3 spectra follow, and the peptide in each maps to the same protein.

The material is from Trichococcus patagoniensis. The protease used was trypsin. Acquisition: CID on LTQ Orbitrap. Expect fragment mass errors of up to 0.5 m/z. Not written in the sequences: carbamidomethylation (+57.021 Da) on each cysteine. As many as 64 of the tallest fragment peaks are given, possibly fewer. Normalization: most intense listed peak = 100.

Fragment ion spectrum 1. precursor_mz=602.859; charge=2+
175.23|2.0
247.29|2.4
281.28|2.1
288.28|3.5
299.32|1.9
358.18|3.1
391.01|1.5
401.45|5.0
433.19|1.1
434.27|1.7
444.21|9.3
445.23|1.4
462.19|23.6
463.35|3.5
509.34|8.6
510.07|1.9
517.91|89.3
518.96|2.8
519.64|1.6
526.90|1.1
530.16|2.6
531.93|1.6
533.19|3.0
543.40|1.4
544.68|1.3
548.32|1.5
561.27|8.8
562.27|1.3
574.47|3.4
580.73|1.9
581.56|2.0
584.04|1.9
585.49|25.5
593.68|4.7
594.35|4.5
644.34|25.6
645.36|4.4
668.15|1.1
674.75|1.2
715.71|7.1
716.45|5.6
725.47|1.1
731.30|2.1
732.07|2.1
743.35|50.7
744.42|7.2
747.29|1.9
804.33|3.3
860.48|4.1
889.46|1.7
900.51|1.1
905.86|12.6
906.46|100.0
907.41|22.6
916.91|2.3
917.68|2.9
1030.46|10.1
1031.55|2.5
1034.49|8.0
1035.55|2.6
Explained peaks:
288.28: y2
444.21: b4-H2O
462.19: b4
463.35: b4 13C
517.91: y8++
530.16: y4
533.19: a5
561.27: b5
562.27: b5 13C
574.47: y9++
644.34: y5
645.36: y5 13C
743.35: y6
744.42: y6 13C
804.33: b7
906.46: y7
907.41: y7 13C
1030.46: b9
1031.55: b9 13C
1034.49: y8
1035.55: y8 13C
Sequence: GIKYVNEIIR
Match confidence: confident
Alternative assignments: none

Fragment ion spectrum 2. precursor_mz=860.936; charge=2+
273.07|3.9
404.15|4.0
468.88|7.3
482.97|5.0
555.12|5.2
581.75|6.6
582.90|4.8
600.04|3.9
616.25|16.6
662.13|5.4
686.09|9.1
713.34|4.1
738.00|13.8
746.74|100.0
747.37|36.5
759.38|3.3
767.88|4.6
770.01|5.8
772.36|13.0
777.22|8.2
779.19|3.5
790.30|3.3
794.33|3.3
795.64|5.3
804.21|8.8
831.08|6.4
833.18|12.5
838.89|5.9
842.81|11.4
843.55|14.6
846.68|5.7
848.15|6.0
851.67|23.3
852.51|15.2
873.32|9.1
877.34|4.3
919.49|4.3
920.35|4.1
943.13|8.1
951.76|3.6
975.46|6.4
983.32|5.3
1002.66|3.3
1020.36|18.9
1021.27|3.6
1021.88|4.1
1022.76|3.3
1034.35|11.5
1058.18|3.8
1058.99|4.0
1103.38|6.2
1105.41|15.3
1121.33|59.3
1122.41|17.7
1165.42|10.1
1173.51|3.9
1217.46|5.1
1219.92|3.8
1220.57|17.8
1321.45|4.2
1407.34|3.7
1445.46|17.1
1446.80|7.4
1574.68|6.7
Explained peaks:
482.97: b5-H2O
600.04: b6
616.25: y5
738.00: y13-H2O++
746.74: y13++
772.36: y6
804.21: y14++
848.15: b8
851.67: prec-H2O++
873.32: y7
1020.36: y8
1021.27: y8 13C
1103.38: y9-H2O
1105.41: b10
1121.33: y9
1122.41: y9 13C
1220.57: y10
1321.45: y11
1445.46: b13
1574.68: b14
Sequence: IDGNTVTFTRPNEEK
Match confidence: confident
Alternative assignments: none

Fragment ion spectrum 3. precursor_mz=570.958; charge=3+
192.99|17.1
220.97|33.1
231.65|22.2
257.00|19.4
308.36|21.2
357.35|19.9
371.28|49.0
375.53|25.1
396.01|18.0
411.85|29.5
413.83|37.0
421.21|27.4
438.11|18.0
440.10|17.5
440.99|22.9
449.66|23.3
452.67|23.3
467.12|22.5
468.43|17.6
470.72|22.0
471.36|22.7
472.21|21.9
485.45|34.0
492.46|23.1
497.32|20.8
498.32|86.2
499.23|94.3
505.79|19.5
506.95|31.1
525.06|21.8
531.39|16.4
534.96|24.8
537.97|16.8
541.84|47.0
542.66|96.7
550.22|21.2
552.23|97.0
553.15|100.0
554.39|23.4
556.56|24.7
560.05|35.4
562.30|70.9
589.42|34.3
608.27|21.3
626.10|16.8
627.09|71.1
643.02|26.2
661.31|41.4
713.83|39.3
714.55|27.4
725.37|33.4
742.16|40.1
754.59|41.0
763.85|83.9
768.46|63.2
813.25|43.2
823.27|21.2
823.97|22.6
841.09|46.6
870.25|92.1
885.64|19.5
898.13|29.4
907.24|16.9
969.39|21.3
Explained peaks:
220.97: y3++
421.21: b8++
440.99: y3
449.66: b9++
485.45: y9++
499.23: b10++
534.96: y10++
542.66: b11++
626.10: b6-NH3
627.09: y5
643.02: b6
714.55: y13++
742.16: b7
763.85: y14++
813.25: y7
823.27: b8-H2O
870.25: y8
898.13: b9
969.39: y9
Sequence: ALVNNMVVGVSEGFM(+15.99)K
Match confidence: confident
Alternative assignments: none

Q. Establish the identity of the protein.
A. Large ribosomal subunit protein uL6 (rplF, A0A2T5IP81).

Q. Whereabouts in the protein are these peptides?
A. IDGNTVTFTRPNEEK (45-59), ALVNNMVVGVSEGFMK (70-85), GIKYVNEIIR (161-170).

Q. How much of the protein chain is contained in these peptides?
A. Of the 178 residues in the protein, the peptides cover 41, or 23%.